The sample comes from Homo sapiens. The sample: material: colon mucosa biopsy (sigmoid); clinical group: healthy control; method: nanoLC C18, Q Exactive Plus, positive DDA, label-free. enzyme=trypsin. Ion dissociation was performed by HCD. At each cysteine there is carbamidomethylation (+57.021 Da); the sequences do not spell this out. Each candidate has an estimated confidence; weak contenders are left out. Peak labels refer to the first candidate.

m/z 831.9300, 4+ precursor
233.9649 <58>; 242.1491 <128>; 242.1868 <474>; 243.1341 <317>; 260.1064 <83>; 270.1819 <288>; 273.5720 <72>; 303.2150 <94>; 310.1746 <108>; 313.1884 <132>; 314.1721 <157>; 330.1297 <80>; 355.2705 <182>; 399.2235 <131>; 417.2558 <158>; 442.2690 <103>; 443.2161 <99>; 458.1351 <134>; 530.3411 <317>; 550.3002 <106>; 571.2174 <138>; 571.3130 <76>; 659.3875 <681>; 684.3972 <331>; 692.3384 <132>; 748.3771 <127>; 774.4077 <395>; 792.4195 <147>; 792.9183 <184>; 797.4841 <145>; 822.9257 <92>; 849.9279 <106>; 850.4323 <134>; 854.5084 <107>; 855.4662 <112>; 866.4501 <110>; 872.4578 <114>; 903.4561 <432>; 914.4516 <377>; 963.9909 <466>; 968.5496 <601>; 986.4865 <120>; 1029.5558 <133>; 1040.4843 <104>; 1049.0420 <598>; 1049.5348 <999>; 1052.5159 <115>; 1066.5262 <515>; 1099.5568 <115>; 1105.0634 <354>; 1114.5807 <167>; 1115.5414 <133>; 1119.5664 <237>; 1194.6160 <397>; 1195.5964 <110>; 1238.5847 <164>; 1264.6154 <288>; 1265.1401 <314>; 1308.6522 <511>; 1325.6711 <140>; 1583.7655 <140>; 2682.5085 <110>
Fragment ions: 303.2150 [y2 +KR], 417.2558 [y3 +N], 530.3411 [y4 +I], 659.3875 [y5 +E], 774.4077 [y6 +D], 903.4561 [y7 +E], 1066.5262 [y8 +Y], 1194.6160 [y9 +K], 1308.6522 [y10 +N], 792.4195 [y12^2 +FK], 849.9279 [y13^2 +D], 914.4516 [y14^2 +E], 963.9909 [y15^2 +V], 1049.0420 [y17^2 +GL], 242.1868 [b2 +LK], 355.2705 [b3 +L], 684.3972 [b6 +EAE], 797.4841 [b7 +L], 854.5084 [b8 +G], 968.5496 [b9 +N], 550.3002 [b10^2 +M], 443.2161 [y7-H2O^2], 243.1341 [int(LE)], 260.1064 [int(MQ)], 270.1819 [int(GLV)], 314.1721 [int(LEA)], 330.1297 [int(EAE)], 399.2235 [int(GLVE)], 442.2690 [int(KLEA)], 792.9183 [y12^2 M+1], 850.4323 [y13^2 M+1], 1049.5348 [y17^2 M+1]
Peptide matches:
1) LKLEAELGNMQGLVEDFKNKYEDEINKR via the M+1 peak, 50%
2) LKLEAELGNMQ(+0.98)GLVEDFKNKYEDEINKR, 40%
Protein match: Keratin, type II cytoskeletal 8 (KRT8, P05787); Residues: 159-186; Species: Homo sapiens